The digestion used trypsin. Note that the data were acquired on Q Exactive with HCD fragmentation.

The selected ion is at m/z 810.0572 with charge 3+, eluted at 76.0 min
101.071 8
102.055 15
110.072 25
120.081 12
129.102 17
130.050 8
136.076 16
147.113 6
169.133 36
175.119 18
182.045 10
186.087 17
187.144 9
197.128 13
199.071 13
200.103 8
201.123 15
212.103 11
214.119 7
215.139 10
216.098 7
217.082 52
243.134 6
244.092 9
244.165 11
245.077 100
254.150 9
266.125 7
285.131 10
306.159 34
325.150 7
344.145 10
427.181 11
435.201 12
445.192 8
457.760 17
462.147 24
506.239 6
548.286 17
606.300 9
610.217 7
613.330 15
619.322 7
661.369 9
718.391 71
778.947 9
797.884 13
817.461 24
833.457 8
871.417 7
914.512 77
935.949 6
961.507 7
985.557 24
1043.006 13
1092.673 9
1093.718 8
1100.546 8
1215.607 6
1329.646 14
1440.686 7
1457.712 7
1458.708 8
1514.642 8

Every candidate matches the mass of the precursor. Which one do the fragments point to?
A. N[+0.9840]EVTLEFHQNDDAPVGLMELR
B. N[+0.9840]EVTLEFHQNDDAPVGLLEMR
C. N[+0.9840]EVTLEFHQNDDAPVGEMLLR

Answer: B (N[+0.9840]EVTLEFHQNDDAPVGLLEMR). Matches (b and y ions) = 19 for A, 21 for B and 18 for C.

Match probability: 95%
Peak assignments: b(2) at 245.08; y(8) at 914.51; y(6) at 718.39; a(2) at 217.08; PV-CO internal at 169.13; y(2) at 306.16; imm. H at 110.07; y(7) at 817.46; y(9) at 985.56; y(1) at 175.12; y(8)²⁺ at 457.76; y(4) at 548.29; imm. E at 102.06; VT internal at 201.12; y(12) at 1329.65; PV internal at 197.13; y(18)²⁺ at 1043.01; y(14)²⁺ at 797.88; y(3) at 435.20; imm. F at 120.08; b(4)-H2O at 427.18; TL internal at 215.14; b(3) at 344.15; TL-CO internal at 187.14; PVG internal at 254.15; y(5) at 661.37; b(4) at 445.19; imm. Q at 101.07; y(13) 13C at 1458.71; b(13) at 1514.64; HQ internal at 266.13; y(13) at 1457.71; y(15)²⁺ at 871.42; y(13)-NH3 at 1440.69; LE internal at 243.13; y(11) at 1215.61; y(16)²⁺ at 935.95